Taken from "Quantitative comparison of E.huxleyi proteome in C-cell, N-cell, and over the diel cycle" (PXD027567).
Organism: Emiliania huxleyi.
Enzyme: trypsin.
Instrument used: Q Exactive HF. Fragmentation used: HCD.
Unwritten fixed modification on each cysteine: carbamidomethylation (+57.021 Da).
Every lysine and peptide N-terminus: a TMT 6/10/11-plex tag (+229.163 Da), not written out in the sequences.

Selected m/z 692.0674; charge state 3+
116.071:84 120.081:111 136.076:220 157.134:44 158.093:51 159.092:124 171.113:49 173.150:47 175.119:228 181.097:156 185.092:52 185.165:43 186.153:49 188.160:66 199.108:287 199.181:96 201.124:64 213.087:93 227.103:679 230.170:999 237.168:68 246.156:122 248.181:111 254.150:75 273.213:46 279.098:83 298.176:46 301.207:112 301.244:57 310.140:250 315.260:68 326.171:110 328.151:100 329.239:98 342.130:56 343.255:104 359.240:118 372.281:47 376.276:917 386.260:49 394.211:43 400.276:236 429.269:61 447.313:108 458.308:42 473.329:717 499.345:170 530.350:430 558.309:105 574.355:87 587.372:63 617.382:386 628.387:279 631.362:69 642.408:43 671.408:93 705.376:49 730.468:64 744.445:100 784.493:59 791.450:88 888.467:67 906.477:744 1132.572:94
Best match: AVVEYDPEVLLSGPK
Probability correct: 99%
Alternatives: n/a
Modified residues: only the fixed ones; Calculated monoisotopic mass: 2073.1764 Da; Intensity explained: 69%; Taxon: Emiliania huxleyi; Neutral mass: 2073.180 Da; Order not shown by the fragments: P7-E8, V9-L10
Fragment matches: y1 +K (376.276); y2 +P (473.329); y2++ (237.168); y3 +G (530.350); y4 +S (617.382); y5 +L (730.468); b1 +A (301.207); b2 +V (400.276); b3 +V (499.345); b4 +E (628.387); b5 +Y (791.450); b6 +D (906.477); b8 +PE (1132.572); b6-H2O (888.467); a1 (273.213); a2 (372.281); internal-DP-CO (185.092); internal-PE-CO (199.108); internal-LS (201.124); internal-DP (213.087); internal-PE (227.103); internal-YD (279.098); internal-PEV (326.171); internal-DPE (342.130); imm(Y) (136.076); cleaved tag (230.170)